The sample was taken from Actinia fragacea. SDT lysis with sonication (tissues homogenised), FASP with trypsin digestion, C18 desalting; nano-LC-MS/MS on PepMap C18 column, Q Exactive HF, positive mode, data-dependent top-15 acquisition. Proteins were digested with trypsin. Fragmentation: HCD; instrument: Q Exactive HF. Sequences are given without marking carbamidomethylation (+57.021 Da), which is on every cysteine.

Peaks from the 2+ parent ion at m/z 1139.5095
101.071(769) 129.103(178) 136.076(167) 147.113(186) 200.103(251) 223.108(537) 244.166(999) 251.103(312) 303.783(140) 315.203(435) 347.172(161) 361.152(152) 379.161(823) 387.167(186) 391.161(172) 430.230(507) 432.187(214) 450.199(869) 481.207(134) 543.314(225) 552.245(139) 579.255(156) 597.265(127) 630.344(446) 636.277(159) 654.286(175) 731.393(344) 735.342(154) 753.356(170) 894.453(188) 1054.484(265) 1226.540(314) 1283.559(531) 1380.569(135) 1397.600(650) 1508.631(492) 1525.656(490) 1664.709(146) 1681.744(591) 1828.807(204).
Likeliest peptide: SYQAFGVQNGGDCYTSIDAPK, probability 99%
PTMs: only the fixed ones | Formula: C98H144N26O35S | Matched intensity: 94% | Bonds covered: 18 of 20 | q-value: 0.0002 | From protein: Uncharacterized protein LOC116302554 (LOC116302554, A0A6P8IME2) | Location: 329-349 | Precursor neutral mass: 2277.004 Da | Order not fixed by the main ion series: S1-Y2, G11-D12
Fragment ions:
101.071 → imm Q
129.103 → y1-H2O
136.076 → imm Y
147.113 → y1
200.103 → int(QA)
223.108 → a2
244.166 → y2
251.103 → b2
315.203 → y3
347.172 → int(QAF)
361.152 → b3-H2O
379.161 → b3
430.230 → y4
432.187 → b4-H2O
450.199 → b4
543.314 → y5
579.255 → b5-H2O
597.265 → b5
630.344 → y6
636.277 → b6-H2O
654.286 → b6
731.393 → y7
735.342 → b7-H2O
753.356 → b7
894.453 → y8
1054.484 → y9
1226.540 → y11
1283.559 → y12
1380.569 → y13-NH3
1397.600 → y13
1508.631 → y14-NH3
1525.656 → y14
1664.709 → y16-NH3
1681.744 → y16
1828.807 → y17